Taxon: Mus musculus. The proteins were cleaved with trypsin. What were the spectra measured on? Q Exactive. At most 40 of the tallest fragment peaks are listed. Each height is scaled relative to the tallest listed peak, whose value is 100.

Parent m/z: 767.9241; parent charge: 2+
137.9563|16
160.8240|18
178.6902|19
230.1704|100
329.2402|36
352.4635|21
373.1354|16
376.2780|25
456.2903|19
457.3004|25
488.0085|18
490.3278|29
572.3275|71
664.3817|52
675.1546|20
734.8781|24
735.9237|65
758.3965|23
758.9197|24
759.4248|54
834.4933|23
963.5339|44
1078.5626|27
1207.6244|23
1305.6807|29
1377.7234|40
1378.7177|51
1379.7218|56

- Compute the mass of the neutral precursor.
  By the relation M = (m/z − 1.00728) × 2, M is 1533.834 Da.

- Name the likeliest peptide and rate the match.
  [TMT6plex]-VQDEGISSGGK[TMT6plex] [0.99]

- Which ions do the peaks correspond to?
  whole tag at 230.1704 | b1 at 329.2402 | int QDE at 373.1354 | y1 at 376.2780 | b2 at 457.3004 | b3 at 572.3275 | y5 at 664.3817 | b5 at 758.3965 | prec-H2O(2+) at 758.9197 | prec-NH3(2+) at 759.4248 | y7 at 834.4933 | y8 at 963.5339 | y9 at 1078.5626

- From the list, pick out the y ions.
  y1, y5, y7, y8 and y9.

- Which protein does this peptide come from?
  Reticulon-3 (Rtn3, Q9ES97), residues 697 to 707.

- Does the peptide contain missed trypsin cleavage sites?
  Zero missed sites.